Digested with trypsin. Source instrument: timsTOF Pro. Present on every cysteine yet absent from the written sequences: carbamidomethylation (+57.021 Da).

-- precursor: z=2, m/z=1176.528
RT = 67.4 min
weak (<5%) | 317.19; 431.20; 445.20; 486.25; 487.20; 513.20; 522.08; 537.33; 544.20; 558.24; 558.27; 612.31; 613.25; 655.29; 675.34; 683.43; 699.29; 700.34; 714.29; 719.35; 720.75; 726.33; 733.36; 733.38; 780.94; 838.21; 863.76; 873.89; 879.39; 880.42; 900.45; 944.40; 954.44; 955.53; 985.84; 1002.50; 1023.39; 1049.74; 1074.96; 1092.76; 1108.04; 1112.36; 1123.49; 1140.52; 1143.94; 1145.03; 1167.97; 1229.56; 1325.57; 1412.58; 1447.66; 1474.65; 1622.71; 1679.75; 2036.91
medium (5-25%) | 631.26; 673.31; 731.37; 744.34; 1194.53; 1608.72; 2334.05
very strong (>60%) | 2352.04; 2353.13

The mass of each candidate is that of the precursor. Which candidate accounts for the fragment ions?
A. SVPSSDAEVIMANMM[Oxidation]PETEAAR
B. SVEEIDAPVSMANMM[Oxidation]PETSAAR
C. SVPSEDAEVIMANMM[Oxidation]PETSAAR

B = SVEEIDAPVSMANMM[Oxidation]PETSAAR. Matching b and y ions: 1 for A, 16 for B and 7 for C.

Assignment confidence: 85%
Other possibilities: SVEEIDAPVSMANM[Oxidation]MPETSAAR (10%)
Peak identities (first sequence):
y3+	317.19
b4+	445.20
b5+	558.27
b6-H2O+	655.29
b6+	673.31
b7-H2O+	726.33
y7+	731.37
b7+	744.34
y18++	954.44
y20-NH3++	1074.96
y10+	1123.49
b11-H2O+	1140.52
y11+	1194.53
b12+	1229.56
y12+	1325.57
y13+	1412.58
y14-CH4SO+	1447.66
b14+	1474.65
y15+	1608.72
y16+	1679.75
y19+	2036.91
prec+	2352.04